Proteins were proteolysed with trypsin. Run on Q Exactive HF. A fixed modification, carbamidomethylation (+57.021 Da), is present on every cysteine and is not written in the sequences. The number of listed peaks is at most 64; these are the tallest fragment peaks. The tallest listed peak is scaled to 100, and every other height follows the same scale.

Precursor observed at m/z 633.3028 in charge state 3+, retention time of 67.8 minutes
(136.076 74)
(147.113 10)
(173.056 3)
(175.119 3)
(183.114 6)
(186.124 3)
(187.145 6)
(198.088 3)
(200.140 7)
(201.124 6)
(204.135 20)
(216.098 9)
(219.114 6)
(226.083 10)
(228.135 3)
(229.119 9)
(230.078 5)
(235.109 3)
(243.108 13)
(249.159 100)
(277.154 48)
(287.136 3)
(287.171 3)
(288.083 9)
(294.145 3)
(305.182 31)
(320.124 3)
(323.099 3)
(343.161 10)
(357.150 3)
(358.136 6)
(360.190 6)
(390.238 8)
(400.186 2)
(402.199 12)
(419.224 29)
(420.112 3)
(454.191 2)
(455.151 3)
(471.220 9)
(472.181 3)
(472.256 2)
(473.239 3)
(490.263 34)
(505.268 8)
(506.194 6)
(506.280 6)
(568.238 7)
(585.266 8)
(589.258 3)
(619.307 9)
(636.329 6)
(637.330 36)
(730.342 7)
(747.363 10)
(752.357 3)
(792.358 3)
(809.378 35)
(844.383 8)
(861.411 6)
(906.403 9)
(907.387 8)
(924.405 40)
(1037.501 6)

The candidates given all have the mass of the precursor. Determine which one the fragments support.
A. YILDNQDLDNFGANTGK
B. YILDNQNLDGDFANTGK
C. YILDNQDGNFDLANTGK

Answer: B
Per candidate, the matched b and y ions number 10 for A, 15 for B and 10 for C.

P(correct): 99%
Labelled peaks:
- 147.113: y1
- 204.135: y2
- 305.182: y3
- 419.224: y4
- 490.263: y5
- 637.330: y6
- 752.357: y7
- 809.378: y8
- 924.405: y9
- 277.154: b2
- 390.238: b3
- 505.268: b4
- 619.307: b5
- 747.363: b6
- 861.411: b7
- 186.124: y2-H2O
- 287.171: y3-H2O
- 402.199: y4-NH3
- 472.256: y5-H2O
- 473.239: y5-NH3
- 792.358: y8-NH3
- 906.403: y9-H2O
- 907.387: y9-NH3
- 454.191: y9-NH3^2
- 730.342: b6-NH3
- 844.383: b7-NH3
- 249.159: a2
- 173.056: internal DG
- 198.088: internal NT-H2O
- 200.140: internal NL-CO
- 201.124: internal LD-CO
- 216.098: internal NT
- 219.114: internal FA
- 228.135: internal NL
- 229.119: internal LD
- 230.078: internal DN
- 243.108: internal NQ
- 287.136: internal ANT
- 288.083: internal DGD
- 320.124: internal GDF
- 343.161: internal LDN
- 357.150: internal NQN
- 358.136: internal DNQ
- 471.220: internal LDNQ
- 472.181: internal DNQN
- 136.076: imm(Y)